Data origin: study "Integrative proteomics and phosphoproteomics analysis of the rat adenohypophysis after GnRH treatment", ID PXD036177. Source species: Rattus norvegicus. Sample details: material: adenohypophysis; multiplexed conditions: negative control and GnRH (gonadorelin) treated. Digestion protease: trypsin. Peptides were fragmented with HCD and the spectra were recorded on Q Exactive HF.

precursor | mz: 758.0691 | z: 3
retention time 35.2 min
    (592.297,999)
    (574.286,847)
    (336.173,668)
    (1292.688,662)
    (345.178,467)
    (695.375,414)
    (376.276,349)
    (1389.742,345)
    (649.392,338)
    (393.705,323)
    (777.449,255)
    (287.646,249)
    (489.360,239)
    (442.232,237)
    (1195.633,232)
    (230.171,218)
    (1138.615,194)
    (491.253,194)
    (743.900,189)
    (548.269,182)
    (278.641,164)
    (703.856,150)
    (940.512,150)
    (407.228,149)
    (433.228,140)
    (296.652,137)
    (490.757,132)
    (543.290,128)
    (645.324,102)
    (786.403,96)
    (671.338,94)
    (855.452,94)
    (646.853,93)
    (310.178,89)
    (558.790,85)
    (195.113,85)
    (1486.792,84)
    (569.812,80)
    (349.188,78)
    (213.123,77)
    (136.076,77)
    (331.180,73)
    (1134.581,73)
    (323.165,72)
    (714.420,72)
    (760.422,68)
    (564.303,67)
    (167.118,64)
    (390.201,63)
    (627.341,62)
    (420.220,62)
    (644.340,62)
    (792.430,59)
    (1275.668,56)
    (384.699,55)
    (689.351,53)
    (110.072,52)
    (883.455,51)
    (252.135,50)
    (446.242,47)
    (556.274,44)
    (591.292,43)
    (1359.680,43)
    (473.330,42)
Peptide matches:
1. [+229.1629]-C[+57.0215]TTPPPPPGPTYQC[+57.0215]LK[+229.1629] | 0.99
Modified residues: a TMT 6/10/11-plex tag on the N-terminus, carbamidomethylation on C1, carbamidomethylation on C14 and a TMT 6/10/11-plex tag on K16 | Calculated mass: 2271.1797 Da | Error: +2.5 ppm | Bond coverage: 14 of 15 | Protein match: Plasminogen (Plg, Q01177) | Taxon: Rattus norvegicus | Residues whose order the peaks leave open: P10-T11
Identified fragments: y1 376.28 | y2 489.36 | y3 649.39 | y4 777.45 | y5 940.51 | y7 1138.62 | y7++ 569.81 | y8 1195.63 | y9 1292.69 | y9++ 646.85 | y10 1389.74 | y10++ 695.38 | y11 1486.79 | y11++ 743.90 | y12++ 792.43 | b1 390.20 | b2 491.25 | b3 592.30 | b4 689.35 | b5 786.40 | b6 883.46 | b9 1134.58 | y4-NH3 760.42 | y9-NH3 1275.67 | b3-H2O 574.29 | b4-H2O 671.34 | a3 564.30 | internal PP-CO 167.12 | internal PP 195.11 | internal PPG 252.14 | internal PPPG 349.19 | internal PPPPG 446.24 | internal PPPPPG 543.29 | immonium Y 136.08 | whole tag 230.17